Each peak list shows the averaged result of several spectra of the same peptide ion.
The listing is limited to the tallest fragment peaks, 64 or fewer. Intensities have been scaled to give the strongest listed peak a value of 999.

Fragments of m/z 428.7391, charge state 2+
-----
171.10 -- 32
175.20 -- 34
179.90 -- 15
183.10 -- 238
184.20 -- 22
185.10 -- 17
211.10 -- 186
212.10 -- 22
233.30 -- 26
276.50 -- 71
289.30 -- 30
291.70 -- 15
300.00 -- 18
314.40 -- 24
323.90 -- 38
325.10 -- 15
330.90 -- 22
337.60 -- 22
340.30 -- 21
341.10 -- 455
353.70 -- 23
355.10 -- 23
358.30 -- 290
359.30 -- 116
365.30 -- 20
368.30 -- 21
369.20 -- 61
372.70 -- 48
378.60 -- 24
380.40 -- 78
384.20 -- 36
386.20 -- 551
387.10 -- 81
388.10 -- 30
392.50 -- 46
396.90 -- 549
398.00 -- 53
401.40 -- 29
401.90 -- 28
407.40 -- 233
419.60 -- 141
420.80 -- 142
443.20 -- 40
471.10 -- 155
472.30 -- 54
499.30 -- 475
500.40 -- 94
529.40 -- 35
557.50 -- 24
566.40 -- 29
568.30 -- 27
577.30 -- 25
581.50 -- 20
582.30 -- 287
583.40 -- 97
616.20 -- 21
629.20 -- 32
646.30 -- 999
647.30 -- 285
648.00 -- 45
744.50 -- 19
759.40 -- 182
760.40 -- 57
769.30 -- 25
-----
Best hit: PLM[+15.9949]LPNR
Confidence: confident
Elemental formula: C37H65N11O10S | Calculated monoisotopic mass: 855.4637 Da | Intensity explained: 56% | Backbone bonds with an ion: 6 of 6
What each peak is:
175.20	y1
183.10	a2
211.10	b2
358.30	b3
369.20	y3-NH3
386.20	y3
387.10	y3 13C
419.60	precursor-H2O(2+)
471.10	b4
472.30	b4 13C
499.30	y4
500.40	y4 13C
568.30	b5
646.30	y5
647.30	y5 13C
759.40	y6
760.40	y6 13C

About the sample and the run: The sample was obtained from Escherichia coli. Note that fragmentation was by CID. MS2 resolution: low (0.5 m/z tolerance).